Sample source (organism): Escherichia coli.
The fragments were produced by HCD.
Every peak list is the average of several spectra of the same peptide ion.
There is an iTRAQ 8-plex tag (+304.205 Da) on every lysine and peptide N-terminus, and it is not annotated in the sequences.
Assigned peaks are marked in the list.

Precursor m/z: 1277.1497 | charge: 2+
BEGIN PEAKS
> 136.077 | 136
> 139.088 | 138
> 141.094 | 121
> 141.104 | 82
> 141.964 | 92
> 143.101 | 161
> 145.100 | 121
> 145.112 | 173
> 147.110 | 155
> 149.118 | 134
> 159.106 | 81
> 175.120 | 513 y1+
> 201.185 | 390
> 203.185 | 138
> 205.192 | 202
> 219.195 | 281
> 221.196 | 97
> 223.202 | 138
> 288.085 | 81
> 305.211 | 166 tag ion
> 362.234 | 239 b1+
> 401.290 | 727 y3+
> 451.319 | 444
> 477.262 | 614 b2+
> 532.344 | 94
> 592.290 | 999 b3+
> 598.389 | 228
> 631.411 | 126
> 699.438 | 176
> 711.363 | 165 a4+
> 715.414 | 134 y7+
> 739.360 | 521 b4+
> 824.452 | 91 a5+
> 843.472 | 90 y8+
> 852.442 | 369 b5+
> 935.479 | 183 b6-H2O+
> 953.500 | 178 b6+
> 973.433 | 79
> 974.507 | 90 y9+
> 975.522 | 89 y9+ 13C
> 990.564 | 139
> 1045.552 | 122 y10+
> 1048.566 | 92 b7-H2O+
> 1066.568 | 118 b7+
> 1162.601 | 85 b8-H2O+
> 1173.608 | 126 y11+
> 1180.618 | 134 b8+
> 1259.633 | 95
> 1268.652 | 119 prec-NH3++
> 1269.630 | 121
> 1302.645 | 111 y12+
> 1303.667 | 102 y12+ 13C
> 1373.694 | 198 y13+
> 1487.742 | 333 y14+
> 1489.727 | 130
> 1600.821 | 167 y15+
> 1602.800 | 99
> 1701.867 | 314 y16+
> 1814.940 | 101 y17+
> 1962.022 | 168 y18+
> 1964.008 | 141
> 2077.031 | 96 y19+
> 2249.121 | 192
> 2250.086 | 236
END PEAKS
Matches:
1) GDDFITLNAEQAMQGAADILR: high
Modifications: only the fixed ones
Chemical formula: C102[13C]7H177N30[15N]O37S
Matched intensity: 60%
Backbone bonds with an ion: 16 of 20
Organism: Escherichia coli